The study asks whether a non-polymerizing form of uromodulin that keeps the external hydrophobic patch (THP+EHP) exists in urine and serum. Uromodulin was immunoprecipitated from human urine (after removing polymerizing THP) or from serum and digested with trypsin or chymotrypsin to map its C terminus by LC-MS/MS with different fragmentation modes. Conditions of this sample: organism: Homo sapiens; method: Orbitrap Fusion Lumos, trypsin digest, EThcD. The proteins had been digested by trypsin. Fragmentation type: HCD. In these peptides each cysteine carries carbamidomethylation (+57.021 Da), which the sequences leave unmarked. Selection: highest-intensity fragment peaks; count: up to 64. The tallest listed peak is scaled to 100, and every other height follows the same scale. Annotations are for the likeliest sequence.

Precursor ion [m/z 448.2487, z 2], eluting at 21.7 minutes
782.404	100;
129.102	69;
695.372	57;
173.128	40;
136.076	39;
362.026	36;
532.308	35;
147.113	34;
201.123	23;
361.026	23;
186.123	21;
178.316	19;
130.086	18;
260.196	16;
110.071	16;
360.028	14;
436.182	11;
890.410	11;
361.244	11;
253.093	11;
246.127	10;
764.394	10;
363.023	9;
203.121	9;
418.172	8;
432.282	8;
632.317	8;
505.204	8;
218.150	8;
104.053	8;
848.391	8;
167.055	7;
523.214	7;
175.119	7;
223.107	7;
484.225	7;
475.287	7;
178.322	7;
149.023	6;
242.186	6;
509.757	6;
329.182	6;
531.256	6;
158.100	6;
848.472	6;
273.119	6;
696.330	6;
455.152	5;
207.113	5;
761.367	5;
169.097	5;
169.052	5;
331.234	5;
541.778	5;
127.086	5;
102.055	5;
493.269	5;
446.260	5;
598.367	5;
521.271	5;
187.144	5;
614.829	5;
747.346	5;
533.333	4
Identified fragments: [(147.113, "y1"), (260.196, "y2"), (361.244, "y3"), (475.287, "y4"), (532.308, "y5"), (695.372, "y6"), (782.404, "y7"), (201.123, "b2"), (129.102, "y1-H2O"), (130.086, "y1-NH3"), (764.394, "y7-H2O"), (173.128, "a2"), (273.119, "int. GNT"), (329.182, "int. NTI"), (436.182, "int. YGNT"), (136.076, "imm. Y")]
Likeliest peptide: ISYGNTIK, near certain
Modified residues: none
Calculated monoisotopic mass: 894.4811 Da
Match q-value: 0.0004
Another precursor seems to contribute: LKDHSDLTTALK [z=3] - b2 242.186, y3 331.234, y4 432.282, b6 696.330, y8 848.472